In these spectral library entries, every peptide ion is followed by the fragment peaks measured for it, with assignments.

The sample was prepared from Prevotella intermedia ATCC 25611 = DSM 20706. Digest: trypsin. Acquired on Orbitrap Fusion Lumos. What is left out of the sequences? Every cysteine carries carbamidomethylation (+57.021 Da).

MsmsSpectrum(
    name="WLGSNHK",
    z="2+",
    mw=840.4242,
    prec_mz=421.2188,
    mz_array=np.array([84.080, 86.096, 110.071, 120.080, 129.102, 130.065, 130.086, 132.080, 136.075, 144.080, 147.113, 156.077, 158.060, 159.076, 159.084, 159.091, 170.060, 175.119, 187.086, 198.128, 200.143, 227.154, 243.149, 252.109, 255.149, 266.161, 272.176, 283.143, 284.172, 300.172, 312.172, 313.658, 333.173, 342.167, 351.141, 368.168, 372.186, 378.151, 381.190, 396.163, 398.709, 412.707, 414.174, 457.319, 468.221, 481.252, 485.246, 491.239, 507.232, 509.249, 524.259, 525.244, 537.242, 542.270, 554.270, 613.346, 620.315, 637.345, 638.326, 650.320, 655.355, 655.409, 667.353, 693.331]),
    intensity_array=np.array([9, 18, 36, 3, 23, 24, 12, 30, 9, 5, 13, 6, 28, 4, 5, 100, 44, 4, 16, 5, 23, 11, 15, 5, 60, 12, 71, 8, 20, 6, 5, 5, 4, 10, 4, 26, 5, 4, 5, 17, 12, 15, 11, 3, 4, 10, 6, 4, 9, 12, 14, 17, 4, 86, 15, 5, 4, 6, 5, 5, 51, 4, 13, 4]),
    annotation=["K-17 immonium", "L/I immonium", "H immonium", "", "y1-18", "", "y1-17", "", "", "", "y1", "", "", "", "", "W immonium", "", "", "", "", "", "", "", "internal NH", "", "y2-18", "a2", "", "y2", "b2", "", "", "", "", "", "", "internal LGSN", "", "y3-17", "internal GSNH", "", "p-17^2+", "", "", "y4-17", "", "y4", "", "", "", "y5-18", "y5-17", "", "y5", "", "", "", "y6-18", "y6-17", "", "y6", "", "", ""]
)
Estimated probability: 0.99

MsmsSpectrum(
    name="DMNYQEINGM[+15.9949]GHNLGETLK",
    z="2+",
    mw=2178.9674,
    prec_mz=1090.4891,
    mz_array=np.array([129.102, 136.075, 147.112, 175.119, 219.079, 227.102, 247.075, 250.118, 258.091, 258.109, 292.129, 296.124, 314.134, 361.117, 361.244, 387.133, 406.172, 409.152, 421.172, 456.155, 474.166, 475.169, 496.185, 524.181, 547.309, 594.239, 603.226, 604.226, 652.243, 660.392, 704.273, 705.274, 723.285, 764.256, 774.435, 781.280, 868.344, 886.347, 910.442, 911.494, 965.404, 968.517, 986.563, 1012.521, 1058.498, 1072.409, 1073.512, 1099.554, 1108.575, 1172.575, 1222.614, 1236.561, 1245.644, 1286.615, 1328.656, 1332.668, 1335.704, 1399.703, 1427.725, 1447.720, 1464.745, 1528.737, 1575.768, 1593.806]),
    intensity_array=np.array([11, 17, 23, 15, 31, 12, 35, 13, 11, 15, 16, 12, 13, 78, 18, 39, 15, 12, 13, 14, 17, 18, 11, 40, 30, 13, 15, 24, 12, 13, 18, 26, 19, 26, 34, 26, 12, 11, 12, 13, 13, 37, 100, 27, 14, 15, 16, 19, 27, 22, 50, 12, 11, 49, 44, 18, 24, 23, 23, 14, 26, 16, 16, 11]),
    annotation=["y1-18", "Y immonium", "y1", "", "a2", "", "b2", "", "", "", "", "", "", "b3", "y3", "", "internal NYQ", "internal MNY", "internal YQE", "", "", "", "a4", "b4", "y5", "", "", "", "b5", "y6", "", "", "", "b6-17", "y7", "b6", "", "", "y16^2+", "y8", "", "y9", "", "", "p-64^2+", "", "", "", "y11-64", "y11", "y12-64", "", "", "y12", "", "", "y13-64", "y13", "", "", "y14-64", "y14", "", ""]
)
Estimated probability: 0.99

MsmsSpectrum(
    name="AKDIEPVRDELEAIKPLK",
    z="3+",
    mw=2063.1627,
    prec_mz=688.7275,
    mz_array=np.array([129.102, 130.086, 147.113, 155.118, 183.113, 183.149, 200.139, 201.123, 211.144, 229.118, 234.145, 260.196, 272.124, 297.155, 315.166, 339.239, 357.249, 385.208, 400.255, 426.199, 428.250, 485.344, 501.303, 557.292, 577.296, 634.335, 659.376, 665.049, 665.383, 669.466, 682.725, 698.356, 698.861, 733.877, 745.438, 745.925, 754.445, 790.921, 798.506, 803.429, 809.959, 818.965, 839.426, 869.478, 875.507, 877.481, 911.594, 924.016, 933.021, 1031.550, 1144.632, 1151.636, 1152.613, 1153.594, 1196.575, 1265.673, 1267.616, 1280.679, 1352.705, 1380.694, 1393.765, 1397.727, 1508.791, 1579.834]),
    intensity_array=np.array([97, 4, 10, 3, 4, 5, 24, 3, 6, 3, 3, 3, 4, 4, 19, 9, 53, 6, 4, 2, 6, 11, 4, 7, 2, 3, 4, 13, 17, 5, 5, 3, 4, 8, 4, 4, 45, 3, 5, 6, 6, 32, 2, 2, 34, 5, 2, 8, 100, 3, 3, 7, 5, 3, 4, 3, 5, 7, 3, 10, 8, 3, 24, 3]),
    annotation=["y1-18", "y1-17", "y1", "", "b2-17", "internal PL-28", "b2", "internal DI-28", "internal PL", "internal DI", "", "y2", "", "b3-18", "b3", "y3-18", "y3", "", "a4", "", "b4", "y4", "", "b5", "b10^2+", "", "", "y17^3+", "y17^3+ isotope", "y6", "p-18^3+", "b12^2+", "b12^2+ isotope", "b13^2+", "y13-18^2+", "y13-17^2+", "y13^2+", "", "y7", "", "y14-18^2+", "y14^2+", "", "", "y15^2+", "", "y8", "y16-18^2+", "y16^2+", "", "", "", "", "", "", "", "", "", "", "", "", "", "", "b14"]
)
Estimated probability: 0.99

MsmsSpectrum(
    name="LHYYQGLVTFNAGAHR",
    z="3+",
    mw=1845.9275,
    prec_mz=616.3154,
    mz_array=np.array([110.071, 120.080, 136.075, 143.118, 147.113, 166.061, 173.128, 175.119, 178.246, 201.123, 215.139, 220.622, 221.128, 223.155, 230.149, 234.123, 243.134, 251.150, 255.996, 262.058, 262.119, 299.139, 321.513, 332.181, 383.216, 386.694, 408.004, 413.182, 414.214, 417.219, 417.722, 437.222, 440.236, 474.265, 511.274, 524.790, 538.283, 608.290, 625.316, 626.303, 636.284, 696.377, 704.304, 744.865, 755.358, 761.325, 762.352, 772.386, 773.379, 834.437, 847.445, 856.409, 873.431, 874.421, 946.512, 972.503, 973.490, 974.505, 1013.532, 1057.542, 1075.550, 1142.607, 1210.283, 1761.996]),
    intensity_array=np.array([19, 59, 19, 8, 12, 8, 22, 47, 20, 15, 12, 8, 24, 10, 8, 17, 12, 46, 8, 8, 10, 9, 8, 9, 9, 15, 8, 14, 24, 14, 15, 11, 47, 11, 59, 9, 14, 14, 88, 64, 11, 9, 12, 9, 12, 42, 74, 64, 33, 15, 15, 17, 100, 67, 10, 24, 12, 42, 11, 17, 17, 12, 9, 9]),
    annotation=["H immonium", "F immonium", "Y immonium", "", "", "", "internal VT-28", "y1", "", "internal VT", "", "y4^2+", "", "a2", "", "internal FN-28", "", "b2", "", "", "internal FN", "", "", "", "y3", "y7^2+", "", "", "b3", "", "", "y8^2+", "y4", "", "y5", "", "b9^2+", "y6-17", "y6", "", "", "", "", "", "y7-17", "", "b6", "y7", "", "", "", "y8-17", "y8", "", "a8", "y9", "", "b8", "", "b9-18", "b9", "y11", "", ""]
)
Estimated probability: 0.99